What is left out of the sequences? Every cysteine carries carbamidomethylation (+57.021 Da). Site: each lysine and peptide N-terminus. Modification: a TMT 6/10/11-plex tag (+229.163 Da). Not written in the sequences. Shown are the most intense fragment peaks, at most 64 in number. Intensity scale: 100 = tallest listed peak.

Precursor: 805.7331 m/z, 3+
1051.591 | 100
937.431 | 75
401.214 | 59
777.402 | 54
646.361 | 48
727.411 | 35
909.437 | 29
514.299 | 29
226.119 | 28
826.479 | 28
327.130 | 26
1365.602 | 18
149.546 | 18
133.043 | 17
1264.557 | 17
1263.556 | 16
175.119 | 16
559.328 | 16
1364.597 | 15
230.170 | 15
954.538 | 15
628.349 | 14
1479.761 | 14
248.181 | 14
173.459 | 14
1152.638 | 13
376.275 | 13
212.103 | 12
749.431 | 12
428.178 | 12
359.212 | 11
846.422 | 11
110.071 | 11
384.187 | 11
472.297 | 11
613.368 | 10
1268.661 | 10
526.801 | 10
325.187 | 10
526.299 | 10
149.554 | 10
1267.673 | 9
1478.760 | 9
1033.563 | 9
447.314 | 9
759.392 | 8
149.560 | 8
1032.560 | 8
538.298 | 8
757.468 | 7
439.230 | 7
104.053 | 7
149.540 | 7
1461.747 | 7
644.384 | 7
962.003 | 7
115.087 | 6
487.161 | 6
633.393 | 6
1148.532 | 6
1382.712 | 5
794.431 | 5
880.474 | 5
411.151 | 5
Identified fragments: y(1)+ (175.12), y(3)+ (401.21), y(4)+ (514.30), y(5)+ (613.37), y(6)+ (727.41), y(7)+ (826.48), y(8)+ (954.54), y(9)+ (1051.59), y(9)++ (526.30), y(10)+ (1152.64), y(11)+ (1267.67), y(13)+ (1478.76), b(1)+ (359.21), b(2)+ (472.30), b(3)+ (559.33), b(4)+ (646.36), b(5)+ (777.40), b(6)+ (937.43), b(8)+ (1148.53), b(9)+ (1263.56), b(10)+ (1364.60), y(3)-NH3+ (384.19), y(13)-NH3+ (1461.75), b(4)-H2O+ (628.35), b(5)-H2O+ (759.39), a(6)+ (909.44), PN internal (212.10), PQ internal (226.12), PQV internal (325.19), PND internal (327.13), PNDT internal (428.18), PQVN internal (439.23), CPND internal (487.16), PQVNV internal (538.30), M immonium (104.05), C(cam) immonium (133.04), whole tag (230.17), y(9)++ M+1 (526.80), b(9)+ M+1 (1264.56), b(10)+ M+1 (1365.60), y(13)+ M+1 (1479.76)
Proposed peptides:
#1 ELSSMCPNDTPQVNVLPER (very high, 99%)
Mods: only the fixed ones
Molecular formula: C98[13C]4H168N27[15N]O35S2
Calculated mass: 2414.1773 Da
Mass error: +0.1 ppm
Explained intensity: 81%
Backbone bonds with an ion: 16 of 18
Protein's organism: Homo sapiens

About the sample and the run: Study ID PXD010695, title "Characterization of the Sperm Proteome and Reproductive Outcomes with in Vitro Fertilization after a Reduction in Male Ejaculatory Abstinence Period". The sample analysed here came from Homo sapiens. Conditions of this sample: material: sperm from semen; clinical group: normal. Protein cleavage by trypsin. Fragmentation by HCD; spectra measured on Orbitrap Fusion.